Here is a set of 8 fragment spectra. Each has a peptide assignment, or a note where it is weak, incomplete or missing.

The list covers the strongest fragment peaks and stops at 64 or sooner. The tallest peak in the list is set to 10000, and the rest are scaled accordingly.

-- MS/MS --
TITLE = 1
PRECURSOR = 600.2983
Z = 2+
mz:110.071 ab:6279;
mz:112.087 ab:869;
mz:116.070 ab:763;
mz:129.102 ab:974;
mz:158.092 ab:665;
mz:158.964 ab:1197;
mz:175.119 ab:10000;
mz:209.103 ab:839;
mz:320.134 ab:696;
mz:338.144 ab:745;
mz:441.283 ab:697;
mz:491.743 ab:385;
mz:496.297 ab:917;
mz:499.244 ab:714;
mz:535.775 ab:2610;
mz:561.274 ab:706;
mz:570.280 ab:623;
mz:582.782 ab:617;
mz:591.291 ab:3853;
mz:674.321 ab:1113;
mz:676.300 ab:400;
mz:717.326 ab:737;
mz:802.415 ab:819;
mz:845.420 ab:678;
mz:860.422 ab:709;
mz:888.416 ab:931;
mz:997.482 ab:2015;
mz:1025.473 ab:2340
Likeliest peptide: EAHKSEIAHR + a sodium ion in place of a proton (+21.982 Da) (site open)
Confidence in the match: strong, 90%
Annotation:
  175.119 y1
  496.297 y4
  535.775 y9++
  338.144 b3
  888.416 b8
  1025.473 b9
  158.092 y1-NH3
  717.326 y6-NH3
  845.420 y7-NH3
  491.743 y8-NH3++
  320.134 b3-H2O
  860.422 a8
  997.482 a9
  591.291 parent-H2O++
  209.103 internal AH
  110.071 immonium H
  112.087 immonium R-NH3

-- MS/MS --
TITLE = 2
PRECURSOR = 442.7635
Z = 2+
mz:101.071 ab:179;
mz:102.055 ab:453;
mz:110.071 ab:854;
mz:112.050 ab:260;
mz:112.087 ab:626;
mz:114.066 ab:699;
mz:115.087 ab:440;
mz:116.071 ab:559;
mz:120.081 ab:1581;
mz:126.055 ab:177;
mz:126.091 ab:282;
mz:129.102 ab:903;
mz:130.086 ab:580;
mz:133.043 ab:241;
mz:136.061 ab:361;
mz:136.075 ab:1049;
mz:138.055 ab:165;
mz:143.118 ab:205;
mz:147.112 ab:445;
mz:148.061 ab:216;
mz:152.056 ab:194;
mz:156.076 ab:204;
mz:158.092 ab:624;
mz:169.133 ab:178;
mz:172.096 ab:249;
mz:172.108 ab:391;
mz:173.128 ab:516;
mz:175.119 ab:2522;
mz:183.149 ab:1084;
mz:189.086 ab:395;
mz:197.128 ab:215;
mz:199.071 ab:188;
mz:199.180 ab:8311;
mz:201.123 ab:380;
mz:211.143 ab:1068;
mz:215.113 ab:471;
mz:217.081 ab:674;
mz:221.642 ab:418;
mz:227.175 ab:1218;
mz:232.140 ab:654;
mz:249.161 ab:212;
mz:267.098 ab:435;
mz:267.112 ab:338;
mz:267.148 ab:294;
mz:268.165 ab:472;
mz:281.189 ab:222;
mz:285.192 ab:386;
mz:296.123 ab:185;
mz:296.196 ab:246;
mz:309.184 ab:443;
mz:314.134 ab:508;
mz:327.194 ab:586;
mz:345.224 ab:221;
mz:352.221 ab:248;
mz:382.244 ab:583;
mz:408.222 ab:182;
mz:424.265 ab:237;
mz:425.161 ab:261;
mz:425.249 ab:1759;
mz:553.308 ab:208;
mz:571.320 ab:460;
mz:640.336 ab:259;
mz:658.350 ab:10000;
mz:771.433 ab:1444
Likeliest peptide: IISEPLGR
Confidence in the match: very strong, 99%
Annotation:
  175.119 y1
  232.140 y2
  345.224 y3
  221.642 y4++
  571.320 y5
  658.350 y6
  771.433 y7
  227.175 b2
  158.092 y1-NH3
  215.113 y2-NH3
  424.265 y4-H2O
  425.249 y4-NH3
  553.308 y5-H2O
  640.336 y6-H2O
  296.196 b3-H2O
  199.180 a2
  173.128 internal IS-CO
  183.149 internal PL-CO
  189.086 internal SE-CO
  199.071 internal SE-H2O
  201.123 internal IS
  211.143 internal PL
  217.081 internal SE
  268.165 internal PLG
  296.123 internal SEP-H2O
  314.134 internal SEP
  102.055 immonium E
  112.087 immonium R-NH3

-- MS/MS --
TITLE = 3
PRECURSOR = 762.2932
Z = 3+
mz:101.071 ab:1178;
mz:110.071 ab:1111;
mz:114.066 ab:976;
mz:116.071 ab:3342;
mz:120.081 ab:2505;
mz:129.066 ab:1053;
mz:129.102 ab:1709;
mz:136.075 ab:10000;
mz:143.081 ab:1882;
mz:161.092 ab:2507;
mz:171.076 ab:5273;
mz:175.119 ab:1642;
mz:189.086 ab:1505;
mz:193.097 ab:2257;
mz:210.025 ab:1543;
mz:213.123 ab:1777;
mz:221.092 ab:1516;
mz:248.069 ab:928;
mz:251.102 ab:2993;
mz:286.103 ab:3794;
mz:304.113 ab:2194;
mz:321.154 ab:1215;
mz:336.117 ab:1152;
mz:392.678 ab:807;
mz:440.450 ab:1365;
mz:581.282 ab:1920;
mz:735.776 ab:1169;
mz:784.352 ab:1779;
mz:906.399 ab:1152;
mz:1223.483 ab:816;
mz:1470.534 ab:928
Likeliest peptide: STDYGAGYSC(cam)DSDMH(cam)GWYR
Confidence in the match: very weak, 30%
Runners-up: STDYGAGYSC(cam)DSDM(cam)HGWYR, very weak, 10%; none of these, weak, 60%
The doubt is over which residue is modified.
Annotation, assuming the first:
  175.119 y1
  581.282 y4
  906.399 y6
  1223.483 y9
  1470.534 y11
  735.776 y11++
  189.086 b2
  304.113 b3
  321.154 y2-NH3
  171.076 b2-H2O
  286.103 b3-H2O
  161.092 a2
  101.071 internal GA-CO
  129.066 internal GA
  193.097 internal YG-CO
  221.092 internal YG
  248.069 internal SC(cam)
  251.102 internal YS
  336.117 internal DYG
  110.071 immonium H
  136.075 immonium Y

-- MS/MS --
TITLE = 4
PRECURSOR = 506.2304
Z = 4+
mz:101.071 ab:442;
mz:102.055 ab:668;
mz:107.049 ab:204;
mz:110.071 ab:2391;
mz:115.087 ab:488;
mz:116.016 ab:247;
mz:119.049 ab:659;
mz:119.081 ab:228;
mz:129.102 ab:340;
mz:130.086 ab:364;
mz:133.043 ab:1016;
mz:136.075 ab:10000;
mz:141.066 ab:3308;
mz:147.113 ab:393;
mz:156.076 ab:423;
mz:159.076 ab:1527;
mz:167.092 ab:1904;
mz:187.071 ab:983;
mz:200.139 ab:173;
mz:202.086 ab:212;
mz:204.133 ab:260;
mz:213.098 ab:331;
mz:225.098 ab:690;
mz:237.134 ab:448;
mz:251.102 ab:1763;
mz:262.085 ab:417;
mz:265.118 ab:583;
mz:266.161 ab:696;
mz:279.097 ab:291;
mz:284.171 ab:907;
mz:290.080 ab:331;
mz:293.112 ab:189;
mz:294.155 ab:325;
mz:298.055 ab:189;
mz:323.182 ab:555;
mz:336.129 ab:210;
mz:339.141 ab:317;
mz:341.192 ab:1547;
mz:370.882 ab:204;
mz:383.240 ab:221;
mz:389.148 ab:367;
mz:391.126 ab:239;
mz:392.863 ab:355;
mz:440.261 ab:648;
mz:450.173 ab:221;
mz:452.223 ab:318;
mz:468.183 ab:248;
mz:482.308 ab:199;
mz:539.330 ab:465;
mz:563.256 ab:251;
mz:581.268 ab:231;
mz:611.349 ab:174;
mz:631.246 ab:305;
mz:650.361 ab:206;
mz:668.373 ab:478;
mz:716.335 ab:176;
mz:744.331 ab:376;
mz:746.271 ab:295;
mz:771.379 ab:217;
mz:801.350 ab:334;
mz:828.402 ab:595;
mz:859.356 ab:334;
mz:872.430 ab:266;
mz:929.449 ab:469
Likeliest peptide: ADYESHNLYTC(cam)EVVH(cam)K
Confidence in the match: moderate, 70%
Runners-up: none of these, very weak, 30%
Annotation:
  147.113 y1
  341.192 y2
  440.261 y3
  539.330 y4
  668.373 y5
  828.402 y6
  929.449 y7
  187.071 b2
  129.102 y1-H2O
  130.086 y1-NH3
  323.182 y2-H2O
  650.361 y5-H2O
  159.076 a2
  225.098 internal SH
  251.102 internal DY-CO
  262.085 internal TC(cam)
  265.118 internal YT
  266.161 internal VH(cam)-CO
  279.097 internal DY
  290.080 internal C(cam)E
  293.112 internal YE
  294.155 internal VH(cam)
  339.141 internal SHN
  389.148 internal C(cam)EV
  391.126 internal TC(cam)E
  452.223 internal SHNL
  468.183 internal ESHN
  102.055 immonium E
  110.071 immonium H
  133.043 immonium C(cam)
  136.075 immonium Y

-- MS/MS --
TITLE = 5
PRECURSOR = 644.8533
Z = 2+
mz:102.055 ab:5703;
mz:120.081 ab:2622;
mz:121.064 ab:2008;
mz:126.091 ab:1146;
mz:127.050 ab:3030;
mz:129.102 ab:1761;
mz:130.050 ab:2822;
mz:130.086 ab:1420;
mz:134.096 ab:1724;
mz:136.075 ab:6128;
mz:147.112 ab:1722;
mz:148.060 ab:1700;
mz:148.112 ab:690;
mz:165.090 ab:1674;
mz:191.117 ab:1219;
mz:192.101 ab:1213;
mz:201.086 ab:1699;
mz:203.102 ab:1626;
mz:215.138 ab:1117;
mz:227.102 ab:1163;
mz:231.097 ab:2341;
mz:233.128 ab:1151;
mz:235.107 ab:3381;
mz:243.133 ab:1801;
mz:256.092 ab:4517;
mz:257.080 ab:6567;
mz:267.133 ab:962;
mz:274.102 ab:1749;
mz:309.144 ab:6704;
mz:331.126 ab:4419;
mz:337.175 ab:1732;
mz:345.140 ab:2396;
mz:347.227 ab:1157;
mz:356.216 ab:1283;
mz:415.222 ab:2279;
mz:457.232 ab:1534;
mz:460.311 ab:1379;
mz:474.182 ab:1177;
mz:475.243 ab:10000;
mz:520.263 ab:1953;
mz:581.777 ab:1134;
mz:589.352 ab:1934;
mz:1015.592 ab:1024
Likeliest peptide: (carb)-TEAELLELTVK
Confidence in the match: strong, 90%
Annotation:
  147.112 y1
  347.227 y3
  460.311 y4
  589.352 y5
  1015.592 y9
  274.102 b2
  345.140 b3
  474.182 b4
  129.102 y1-H2O
  130.086 y1-NH3
  256.092 b2-H2O
  102.055 immonium E

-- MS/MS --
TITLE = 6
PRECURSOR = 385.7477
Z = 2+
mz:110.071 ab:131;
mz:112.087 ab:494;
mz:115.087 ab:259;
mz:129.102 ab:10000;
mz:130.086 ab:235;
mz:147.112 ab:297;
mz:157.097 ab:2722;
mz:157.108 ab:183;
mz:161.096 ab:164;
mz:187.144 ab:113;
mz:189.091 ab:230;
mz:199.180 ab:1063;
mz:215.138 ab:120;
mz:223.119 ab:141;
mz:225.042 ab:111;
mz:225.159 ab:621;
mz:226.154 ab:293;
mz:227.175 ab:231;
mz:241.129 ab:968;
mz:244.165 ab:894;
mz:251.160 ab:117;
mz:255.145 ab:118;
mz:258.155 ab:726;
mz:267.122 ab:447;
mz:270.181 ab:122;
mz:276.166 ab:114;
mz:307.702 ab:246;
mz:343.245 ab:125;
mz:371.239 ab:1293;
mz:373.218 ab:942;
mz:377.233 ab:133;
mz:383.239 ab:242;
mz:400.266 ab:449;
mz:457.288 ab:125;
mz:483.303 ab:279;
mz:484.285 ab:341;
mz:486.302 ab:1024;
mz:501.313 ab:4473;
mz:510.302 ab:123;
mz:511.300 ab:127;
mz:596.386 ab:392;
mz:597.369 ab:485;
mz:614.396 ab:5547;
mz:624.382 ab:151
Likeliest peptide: no confident match

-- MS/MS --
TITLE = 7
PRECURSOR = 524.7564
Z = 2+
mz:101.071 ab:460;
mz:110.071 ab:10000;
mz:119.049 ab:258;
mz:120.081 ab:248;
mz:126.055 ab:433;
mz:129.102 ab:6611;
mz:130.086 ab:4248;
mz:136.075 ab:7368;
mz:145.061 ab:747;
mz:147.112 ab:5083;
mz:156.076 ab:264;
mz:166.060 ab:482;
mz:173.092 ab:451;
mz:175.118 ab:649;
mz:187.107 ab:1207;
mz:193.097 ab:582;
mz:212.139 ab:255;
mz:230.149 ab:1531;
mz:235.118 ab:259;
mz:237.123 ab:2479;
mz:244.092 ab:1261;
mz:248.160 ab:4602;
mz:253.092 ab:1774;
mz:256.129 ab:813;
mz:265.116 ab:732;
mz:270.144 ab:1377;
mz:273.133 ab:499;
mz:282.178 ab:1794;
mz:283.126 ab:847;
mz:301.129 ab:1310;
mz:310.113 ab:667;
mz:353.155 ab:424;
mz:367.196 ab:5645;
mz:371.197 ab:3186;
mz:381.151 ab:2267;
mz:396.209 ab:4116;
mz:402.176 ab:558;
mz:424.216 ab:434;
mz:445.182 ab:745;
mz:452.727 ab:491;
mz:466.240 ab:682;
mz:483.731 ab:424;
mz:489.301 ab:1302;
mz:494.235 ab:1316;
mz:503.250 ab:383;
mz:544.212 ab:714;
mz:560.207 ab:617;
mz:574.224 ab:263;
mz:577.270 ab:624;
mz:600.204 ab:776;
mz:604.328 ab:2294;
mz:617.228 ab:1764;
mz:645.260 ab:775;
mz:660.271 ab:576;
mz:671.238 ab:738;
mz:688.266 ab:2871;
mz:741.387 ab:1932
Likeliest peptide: (carb)-TYHDGAITK
Confidence in the match: strong, 90%
Annotation:
  147.112 y1
  248.160 y2
  489.301 y5
  604.328 y6
  741.387 y7
  371.197 y7++
  452.727 y8++
  145.061 b1
  445.182 b3
  560.207 b4
  617.228 b5
  688.266 b6
  129.102 y1-H2O
  130.086 y1-NH3
  230.149 y2-H2O
  660.271 a6
  244.092 internal DGA
  253.092 internal HD
  273.133 internal YH-CO
  301.129 internal YH
  310.113 internal HDG
  381.151 internal HDGA
  110.071 immonium H
  136.075 immonium Y

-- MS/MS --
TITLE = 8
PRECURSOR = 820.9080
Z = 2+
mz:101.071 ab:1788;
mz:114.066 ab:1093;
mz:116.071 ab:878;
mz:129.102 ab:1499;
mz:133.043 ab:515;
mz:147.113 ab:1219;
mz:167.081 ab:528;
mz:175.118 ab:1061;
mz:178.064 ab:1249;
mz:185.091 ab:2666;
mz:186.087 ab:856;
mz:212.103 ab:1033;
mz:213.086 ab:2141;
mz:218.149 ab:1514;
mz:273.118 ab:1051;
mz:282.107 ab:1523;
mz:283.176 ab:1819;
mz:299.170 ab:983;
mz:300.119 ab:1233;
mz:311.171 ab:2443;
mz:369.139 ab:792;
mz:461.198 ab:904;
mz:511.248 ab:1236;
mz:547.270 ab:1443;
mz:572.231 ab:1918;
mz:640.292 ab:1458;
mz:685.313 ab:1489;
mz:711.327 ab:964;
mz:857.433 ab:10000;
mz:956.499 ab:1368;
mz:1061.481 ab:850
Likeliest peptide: DPSSGQLVPGGVAEEAK
Confidence in the match: very strong, 99%
Annotation:
  147.113 y1
  218.149 y2
  547.270 y5
  857.433 y9
  956.499 y10
  213.086 b2
  300.119 b3
  572.231 b6
  685.313 b7
  129.102 y1-H2O
  282.107 b3-H2O
  369.139 b4-H2O
  185.091 a2
  186.087 internal GQ
  212.103 internal PGG
  273.118 internal SGQ
  299.170 internal GQL
  311.171 internal VPGG
  511.248 internal PGGVAE
  101.071 immonium Q

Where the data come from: Species: Rattus norvegicus. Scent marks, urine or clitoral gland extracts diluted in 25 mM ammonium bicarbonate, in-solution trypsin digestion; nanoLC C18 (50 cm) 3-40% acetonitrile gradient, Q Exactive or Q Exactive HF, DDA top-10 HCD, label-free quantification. Peptides were produced with trypsin as the protease.